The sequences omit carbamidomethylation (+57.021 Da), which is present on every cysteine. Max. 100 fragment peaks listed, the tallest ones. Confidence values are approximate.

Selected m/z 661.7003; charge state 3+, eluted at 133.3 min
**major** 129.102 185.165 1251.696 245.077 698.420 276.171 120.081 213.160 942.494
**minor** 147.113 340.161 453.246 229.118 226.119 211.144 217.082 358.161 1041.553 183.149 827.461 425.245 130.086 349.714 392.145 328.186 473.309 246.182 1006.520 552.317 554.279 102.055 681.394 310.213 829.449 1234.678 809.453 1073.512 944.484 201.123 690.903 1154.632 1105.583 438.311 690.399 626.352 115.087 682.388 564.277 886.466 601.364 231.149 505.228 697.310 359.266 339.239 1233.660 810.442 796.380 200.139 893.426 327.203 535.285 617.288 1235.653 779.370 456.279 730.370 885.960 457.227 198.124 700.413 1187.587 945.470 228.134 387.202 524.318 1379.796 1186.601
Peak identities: {"147.113": "y1", "246.182": "y2", "359.266": "y3", "473.309": "y4", "601.364": "y5", "698.420": "y6", "349.714": "y6(2+)", "827.461": "y7", "942.494": "y8", "1041.553": "y9", "1154.632": "y10", "1251.696": "y11", "626.352": "y11(2+)", "1379.796": "y12", "690.399": "y12(2+)", "885.960": "y15(2+)", "213.160": "b2", "328.186": "b3", "457.227": "b4", "829.449": "b7", "129.102": "y1-H2O", "130.086": "y1-NH3", "456.279": "y4-NH3", "681.394": "y6-NH3", "809.453": "y7-H2O", "810.442": "y7-NH3", "1234.678": "y11-NH3", "185.165": "a2", "183.149": "internal PL-CO", "198.124": "internal PQ-CO", "200.139": "internal NL-CO", "201.123": "internal LD-CO", "211.144": "internal PL", "217.082": "internal DE-CO", "226.119": "internal PQ", "228.134": "internal NL", "229.118": "internal LD", "245.077": "internal DE", "276.171": "internal FK", "310.213": "internal PLV", "327.203": "internal NLV", "339.239": "internal KPL", "340.161": "internal PQN", "358.161": "internal LDE", "392.145": "internal DEF", "438.311": "internal KPLV", "453.246": "internal PQNL", "505.228": "internal LDEF", "552.317": "internal PQNLV", "554.279": "internal PLVDE", "102.055": "imm E", "120.081": "imm F", "690.903": "y12(2+)+i", "886.466": "y15(2+)+i"}
Leading candidate: VLDEFKPLVDEPQNLVK
Est. probability: 99%
Modified residues: none
Molecular formula: C91H147N21O28
Bond coverage: 15 of 16
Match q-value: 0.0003
Neutral mass: 1982.079 Da
Residues whose order the peaks leave open: V1-L2

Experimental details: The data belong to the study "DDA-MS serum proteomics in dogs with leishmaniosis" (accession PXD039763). The specimen is from Canis lupus familiaris. Conditions of this sample: material: serum; extract: SCX elution 100 mM NH4HCO3. Proteins were subjected to digestion with trypsin. Acquisition was done on Q Exactive.